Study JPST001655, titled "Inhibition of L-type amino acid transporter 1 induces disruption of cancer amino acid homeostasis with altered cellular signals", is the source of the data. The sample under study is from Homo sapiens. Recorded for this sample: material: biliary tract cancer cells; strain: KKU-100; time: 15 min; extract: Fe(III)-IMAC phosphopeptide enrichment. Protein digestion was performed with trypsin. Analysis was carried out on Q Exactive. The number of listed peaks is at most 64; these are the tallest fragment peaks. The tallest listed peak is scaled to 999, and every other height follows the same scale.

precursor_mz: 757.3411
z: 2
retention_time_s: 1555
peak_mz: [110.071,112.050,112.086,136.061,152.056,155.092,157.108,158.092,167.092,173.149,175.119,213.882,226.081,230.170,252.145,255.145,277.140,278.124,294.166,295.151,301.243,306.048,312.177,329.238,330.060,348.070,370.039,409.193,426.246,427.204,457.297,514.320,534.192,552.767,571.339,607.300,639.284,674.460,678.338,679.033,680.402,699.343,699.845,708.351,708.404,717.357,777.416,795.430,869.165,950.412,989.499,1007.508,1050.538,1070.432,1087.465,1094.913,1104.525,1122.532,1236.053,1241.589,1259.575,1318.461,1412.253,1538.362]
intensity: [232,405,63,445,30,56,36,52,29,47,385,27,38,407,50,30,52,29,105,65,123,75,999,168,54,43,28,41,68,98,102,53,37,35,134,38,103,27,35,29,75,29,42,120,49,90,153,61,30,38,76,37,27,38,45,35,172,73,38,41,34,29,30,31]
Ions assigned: y1+ +R = 175.119; y2+ +H = 312.177; y3+ +D = 427.204; y5+ +PD = 639.284; b1+ +[+229.1629]-V = 329.238; b2+ +Q = 457.297; b3+ +G = 514.320; b4+ +G = 571.339; b5+ +H = 708.404; b8+ +S[+79.9663]PD = 1087.465; y1-H2O+ = 157.108; y1-NH3+ = 158.092; y2-H2O+ = 294.166; y2-NH3+ = 295.151; y3-H2O+ = 409.193; b6-H3PO4+ = 777.416; b8-H3PO4+ = 989.499; b9-H3PO4+ = 1104.525; b9-H3PO4++ = 552.767; b10-H3PO4+ = 1241.589; a1+ = 301.243; a5+ = 680.402; precursor-H3PO4++ = 708.351; immonium H = 110.071; immonium R-NH3 = 112.086; cleaved tag = 230.170
Top candidate: [+229.1629]-VQGGHS[+79.9663]PDDHR
ID confidence: 99%
Modifications: a TMT 6/10/11-plex tag on the N-terminus and phosphorylation on S6
Formula: C56[13C]4H94N20[15N]O23P
Intensity explained: 63%
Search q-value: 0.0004
Protein: BCLAF1 and THRAP3 family member 3 (BCLAF3, A2AJT9)
Protein positions: 134-144
Protein's organism: Homo sapiens
Observed mass: 1512.668 Da
Stretches of unproven order: P7-D8